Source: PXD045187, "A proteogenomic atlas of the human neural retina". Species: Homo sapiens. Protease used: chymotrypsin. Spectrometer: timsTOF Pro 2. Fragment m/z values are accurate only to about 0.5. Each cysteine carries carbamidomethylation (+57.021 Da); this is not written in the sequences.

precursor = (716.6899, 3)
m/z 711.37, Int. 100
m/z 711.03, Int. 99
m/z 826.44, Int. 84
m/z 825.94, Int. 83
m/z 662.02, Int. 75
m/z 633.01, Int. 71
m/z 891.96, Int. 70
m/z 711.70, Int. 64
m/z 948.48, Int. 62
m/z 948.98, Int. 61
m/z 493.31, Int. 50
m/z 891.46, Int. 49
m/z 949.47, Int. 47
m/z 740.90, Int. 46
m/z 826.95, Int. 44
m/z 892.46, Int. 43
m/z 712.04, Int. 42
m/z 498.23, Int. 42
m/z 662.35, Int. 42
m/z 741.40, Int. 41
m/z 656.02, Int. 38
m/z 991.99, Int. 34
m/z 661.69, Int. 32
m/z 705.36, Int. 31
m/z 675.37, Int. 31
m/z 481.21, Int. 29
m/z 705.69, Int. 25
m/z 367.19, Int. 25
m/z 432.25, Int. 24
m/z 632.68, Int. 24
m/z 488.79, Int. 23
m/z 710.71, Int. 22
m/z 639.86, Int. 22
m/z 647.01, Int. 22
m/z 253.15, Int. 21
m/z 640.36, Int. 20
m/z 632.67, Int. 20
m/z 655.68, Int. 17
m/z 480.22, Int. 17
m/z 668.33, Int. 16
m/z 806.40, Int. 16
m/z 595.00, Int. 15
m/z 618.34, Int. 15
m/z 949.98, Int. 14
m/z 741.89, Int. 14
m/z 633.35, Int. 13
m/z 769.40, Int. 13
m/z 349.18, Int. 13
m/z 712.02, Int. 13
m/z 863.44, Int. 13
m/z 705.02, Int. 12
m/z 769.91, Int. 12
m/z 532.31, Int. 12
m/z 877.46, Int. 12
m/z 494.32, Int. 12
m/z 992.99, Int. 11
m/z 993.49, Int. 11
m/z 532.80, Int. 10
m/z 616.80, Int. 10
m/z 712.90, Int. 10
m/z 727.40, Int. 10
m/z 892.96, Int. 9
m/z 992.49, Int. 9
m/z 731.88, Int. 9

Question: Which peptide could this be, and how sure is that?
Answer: {"KQVHPDTGISSKAMGIMNSF": 0.99}

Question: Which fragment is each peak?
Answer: y2 = 253.15, y3-H2O = 349.18, y3 = 367.19, b8(2+) = 432.25, y4-H2O = 480.22, y4-NH3 = 481.21, b4 = 493.31, b4+i = 494.32, y4 = 498.23, b10(2+) = 532.31, b18(3+) = 633.01, b12(2+) = 639.86, b19(3+) = 662.02, y6 = 668.33, b13(2+) = 675.37, b6 = 705.36, prec-H2O(3+) = 711.03, b14(2+) = 740.90, b15(2+) = 769.40, b7 = 806.40, b16(2+) = 825.94, b8 = 863.44, b17(2+) = 891.46, b18(2+) = 948.48, b19(2+) = 991.99